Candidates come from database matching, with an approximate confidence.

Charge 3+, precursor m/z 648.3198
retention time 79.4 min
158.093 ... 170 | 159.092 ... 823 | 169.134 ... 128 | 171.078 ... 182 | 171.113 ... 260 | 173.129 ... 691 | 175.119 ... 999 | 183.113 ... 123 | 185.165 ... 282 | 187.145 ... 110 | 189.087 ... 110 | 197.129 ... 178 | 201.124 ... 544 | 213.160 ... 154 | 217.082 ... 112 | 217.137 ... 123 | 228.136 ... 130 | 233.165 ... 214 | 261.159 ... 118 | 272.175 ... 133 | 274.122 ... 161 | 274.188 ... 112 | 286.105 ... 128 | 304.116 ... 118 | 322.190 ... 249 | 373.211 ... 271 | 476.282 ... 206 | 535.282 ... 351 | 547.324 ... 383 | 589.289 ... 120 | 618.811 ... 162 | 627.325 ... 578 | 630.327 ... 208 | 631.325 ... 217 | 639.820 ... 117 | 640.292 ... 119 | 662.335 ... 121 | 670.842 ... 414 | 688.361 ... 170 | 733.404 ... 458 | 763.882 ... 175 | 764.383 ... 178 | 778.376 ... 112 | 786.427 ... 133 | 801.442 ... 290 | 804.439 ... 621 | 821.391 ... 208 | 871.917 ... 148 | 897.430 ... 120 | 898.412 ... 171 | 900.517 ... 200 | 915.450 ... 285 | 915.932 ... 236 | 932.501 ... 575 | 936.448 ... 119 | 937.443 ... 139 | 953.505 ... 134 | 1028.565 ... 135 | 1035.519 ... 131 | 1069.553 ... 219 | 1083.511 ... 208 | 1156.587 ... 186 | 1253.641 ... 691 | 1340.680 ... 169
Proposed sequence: ISTDWSPSHQAWASTLR
How sure: very high, 99%
Mass error: +2.2 ppm; Backbone bonds with an ion: 13 of 16; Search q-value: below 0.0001; Stretches of unproven order: I1-S2, S14-L16
Fragment assignments:
175.119,y1
476.282,y4
547.324,y5
733.404,y6
804.439,y7
932.501,y8
1069.553,y9
535.282,y9²⁺
1156.587,y10
1253.641,y11
627.325,y11²⁺
1340.680,y12
670.842,y12²⁺
763.882,y13²⁺
821.391,y14²⁺
871.917,y15²⁺
201.124,b2
158.093,y1-NH3
786.427,y7-H2O
618.811,y11-NH3²⁺
662.335,y12-NH3²⁺
183.113,b2-H2O
173.129,a2
171.078,internal ST-H2O
189.087,internal ST
217.082,internal TD
274.122,internal WS
286.105,internal STD-H2O
304.116,internal STD
373.211,internal ASTL
159.092,Imm-W
764.383,y13²⁺+i

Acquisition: The sample was taken from Bombyx mori. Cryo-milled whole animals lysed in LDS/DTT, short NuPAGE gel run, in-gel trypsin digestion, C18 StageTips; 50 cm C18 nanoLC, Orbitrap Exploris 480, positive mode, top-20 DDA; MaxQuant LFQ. Enzymatic digestion was performed using trypsin. Instrument: Orbitrap Exploris 480 (fragmentation by HCD).